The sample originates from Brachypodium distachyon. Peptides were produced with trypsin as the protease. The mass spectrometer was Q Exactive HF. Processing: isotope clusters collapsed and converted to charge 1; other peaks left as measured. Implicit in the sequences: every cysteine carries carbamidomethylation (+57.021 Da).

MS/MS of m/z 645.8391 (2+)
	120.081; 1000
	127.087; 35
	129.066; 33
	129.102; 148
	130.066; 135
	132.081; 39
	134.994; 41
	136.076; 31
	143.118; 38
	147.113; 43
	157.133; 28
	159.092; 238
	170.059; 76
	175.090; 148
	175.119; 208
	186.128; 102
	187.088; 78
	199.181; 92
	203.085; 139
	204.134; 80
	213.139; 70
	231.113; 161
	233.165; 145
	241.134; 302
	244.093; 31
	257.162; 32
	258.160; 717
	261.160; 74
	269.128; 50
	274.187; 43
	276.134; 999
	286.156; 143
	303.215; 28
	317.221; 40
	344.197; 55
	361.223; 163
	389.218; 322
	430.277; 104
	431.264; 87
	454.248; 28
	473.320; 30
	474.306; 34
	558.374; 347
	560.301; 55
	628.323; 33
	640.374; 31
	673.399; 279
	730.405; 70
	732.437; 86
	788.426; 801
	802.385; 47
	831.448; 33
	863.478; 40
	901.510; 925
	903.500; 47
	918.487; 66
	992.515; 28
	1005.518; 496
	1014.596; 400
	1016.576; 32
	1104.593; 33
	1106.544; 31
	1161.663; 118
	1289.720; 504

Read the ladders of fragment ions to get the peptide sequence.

Precursor record: m/z 645.8391 | charge 2+ | neutral mass 1289.664 Da.

y series, reading in from the C-terminus, initial value water plus a proton (19.018):
y1 147.113: +128.095 = K
y2 204.134: +57.021 = G
y3 317.221: +113.087 = L/I
y4 431.264: +114.043 = N
y5 560.301: +129.037 = E
y6 673.399: +113.098 = L/I
y7 730.405: +57.006 = G
y8 831.448: +101.043 = T
y9 918.487: +87.039 = S
y10 1005.518: +87.031 = S
y11 1104.593: +99.075 = V
What is left from the last y ion to MH+: 186.08 = W

The peptide in the match is WVSSTGIENIGK, at 1289.662 Da by calculation. Note that the steps do not separate L from I.

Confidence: firm, 99%
Fragment annotation: 129.102 = y1-H2O, 147.113 = y1, 159.092 = Imm-W, 204.134 = y2, 258.160 = a2, 286.156 = b2, 317.221 = y3, 431.264 = y4, 560.301 = y5, 673.399 = y6, 730.405 = y7, 831.448 = y8, 918.487 = y9, 1005.518 = y10, 1104.593 = y11